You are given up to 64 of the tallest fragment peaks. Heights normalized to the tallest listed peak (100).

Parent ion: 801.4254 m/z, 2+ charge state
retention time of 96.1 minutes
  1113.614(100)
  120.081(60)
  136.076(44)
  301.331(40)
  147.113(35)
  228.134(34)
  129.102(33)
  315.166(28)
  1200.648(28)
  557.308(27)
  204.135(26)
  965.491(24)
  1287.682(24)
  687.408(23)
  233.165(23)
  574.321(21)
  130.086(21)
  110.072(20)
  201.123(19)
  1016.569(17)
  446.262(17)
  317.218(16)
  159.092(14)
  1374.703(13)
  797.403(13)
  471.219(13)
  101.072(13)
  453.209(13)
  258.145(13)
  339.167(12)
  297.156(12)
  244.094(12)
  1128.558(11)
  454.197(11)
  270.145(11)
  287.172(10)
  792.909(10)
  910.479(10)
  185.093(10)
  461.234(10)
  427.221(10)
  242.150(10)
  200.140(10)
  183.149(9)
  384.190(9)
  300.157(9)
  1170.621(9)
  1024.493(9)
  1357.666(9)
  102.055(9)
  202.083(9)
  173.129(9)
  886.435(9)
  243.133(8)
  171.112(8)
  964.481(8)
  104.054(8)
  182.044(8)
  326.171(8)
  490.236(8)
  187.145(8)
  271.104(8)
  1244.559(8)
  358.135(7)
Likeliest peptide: GGLSSSPSEILQELGK
Confidence: 99%
Mods: none | Formula: C68H116N18O26 | Calculated mass: 1600.8308 Da | Precursor error: +3.4 ppm | Matched intensity: 59% | Cleavages seen: 11 of 15 | Protein's organism: Mus musculus | Observed mass: 1600.836 Da | Specificity: one end was not made by the enzyme | Order not shown by the fragments: G1-L3, S8-I10
Marked peaks:
y10: 1113.61
y1: 147.11
b3: 228.13
y1-18: 129.10
b4: 315.17
y11: 1200.65
y10^2: 557.31
y2: 204.14
y12: 1287.68
y6: 687.41
y5: 574.32
y1-17: 130.09
internal-LS: 201.12
y9: 1016.57
y4: 446.26
y3: 317.22
y13: 1374.70
b6-18: 471.22
Q immonium: 101.07
internal-GLS: 258.15
b4-18: 297.16
a4: 287.17
p-17^2: 792.91
internal-SP: 185.09
internal-PSEI: 427.22
internal-LQ: 242.15
a3: 200.14
b5-18: 384.19
internal-ELG: 300.16
E immonium: 102.06
internal-LS-28: 173.13
internal-EI: 243.13
internal-GL: 171.11

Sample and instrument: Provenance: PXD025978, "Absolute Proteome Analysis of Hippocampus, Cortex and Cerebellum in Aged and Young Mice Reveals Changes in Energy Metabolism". Organism: Mus musculus. The sample: strain: C57BL/10J; extract: SDS lysate, MED FASP LysC and trypsin digest. Peptides were generated by digestion with trypsin. Tandem mass spectra were obtained on Q Exactive HF by means of HCD fragmentation.